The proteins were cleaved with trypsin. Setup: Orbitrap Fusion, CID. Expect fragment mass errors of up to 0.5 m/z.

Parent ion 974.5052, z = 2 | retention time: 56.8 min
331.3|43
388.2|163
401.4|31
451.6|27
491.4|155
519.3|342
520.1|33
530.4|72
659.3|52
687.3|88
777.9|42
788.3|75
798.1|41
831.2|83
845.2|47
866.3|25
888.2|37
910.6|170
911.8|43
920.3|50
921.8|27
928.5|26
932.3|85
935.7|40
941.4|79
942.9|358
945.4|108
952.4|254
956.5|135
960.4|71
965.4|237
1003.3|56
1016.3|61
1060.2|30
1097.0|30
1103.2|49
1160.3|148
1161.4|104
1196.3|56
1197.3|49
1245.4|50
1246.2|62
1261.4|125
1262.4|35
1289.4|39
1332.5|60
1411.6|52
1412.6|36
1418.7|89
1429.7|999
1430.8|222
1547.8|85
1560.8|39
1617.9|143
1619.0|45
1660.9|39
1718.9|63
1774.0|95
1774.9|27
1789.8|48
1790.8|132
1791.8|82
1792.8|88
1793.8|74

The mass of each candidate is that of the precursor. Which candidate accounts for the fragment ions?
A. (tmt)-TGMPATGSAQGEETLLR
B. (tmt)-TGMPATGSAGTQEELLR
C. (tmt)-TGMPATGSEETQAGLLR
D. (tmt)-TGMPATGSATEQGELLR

(tmt)-TGMPATGSAGTQEELLR, candidate B. The counts of b and y ions that match are 21 for A, 27 for B, 19 for C and 23 for D.

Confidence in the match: very strong, 99%
Peak labels: 331.3 [b_1], 388.2 [b_2], 401.4 [y_3], 491.4 [a_3], 519.3 [b_3], 530.4 [y_4], 687.3 [b_5], 788.3 [b_6], 845.2 [b_7], 928.5 [y_8-NH3], 932.3 [b_8], 945.4 [y_8], 965.4 [precursor-H2O 2+], 1016.3 [y_9], 1160.3 [y_11], 1261.4 [y_12], 1262.4 [y_12 iso1], 1289.4 [b_12], 1332.5 [y_13], 1411.6 [y_14-H2O], 1418.7 [b_13], 1429.7 [y_14], 1430.8 [y_14 iso1], 1547.8 [b_14], 1560.8 [y_15], 1617.9 [y_16], 1619.0 [y_16 iso1], 1660.9 [b_15], 1774.0 [b_16], 1774.9 [b_16 iso1]